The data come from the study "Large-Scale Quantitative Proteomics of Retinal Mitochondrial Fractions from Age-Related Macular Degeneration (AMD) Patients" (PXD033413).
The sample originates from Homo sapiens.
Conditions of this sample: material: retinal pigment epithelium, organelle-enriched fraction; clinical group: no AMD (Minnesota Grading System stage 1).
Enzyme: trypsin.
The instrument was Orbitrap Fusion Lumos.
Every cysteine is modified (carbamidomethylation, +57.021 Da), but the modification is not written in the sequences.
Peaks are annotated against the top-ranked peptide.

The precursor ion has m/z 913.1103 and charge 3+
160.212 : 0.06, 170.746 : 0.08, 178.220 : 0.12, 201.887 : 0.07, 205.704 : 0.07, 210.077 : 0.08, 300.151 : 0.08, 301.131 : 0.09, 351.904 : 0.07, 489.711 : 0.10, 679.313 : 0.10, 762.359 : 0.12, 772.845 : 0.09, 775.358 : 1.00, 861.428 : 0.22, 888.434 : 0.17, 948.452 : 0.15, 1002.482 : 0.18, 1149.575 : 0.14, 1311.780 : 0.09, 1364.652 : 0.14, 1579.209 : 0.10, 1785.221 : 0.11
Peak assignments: 775.358 y7 | 888.434 y8 | 1002.482 y9 | 1149.575 y10 | 1364.652 y12 | 301.131 b2 | 762.359 b6 | 861.428 b7 | 948.452 b8
Matches:
  YHFSNLVSPTNLSQFNLPGPSMMR (high, 90%)
PTMs: none
Molecular formula: C122H185N33O35S2
Explained intensity: 64%
Bonds covered: 9 of 23
Protein: Neuron navigator 3 (NAV3, Q8IVL0)
Position in protein: 1475-1498
Species: Homo sapiens
Neutral mass: 2736.309 Da
Residues whose order the peaks leave open: Y1-H2, F3-L6, P9-L12, S13-Q14, P18-R24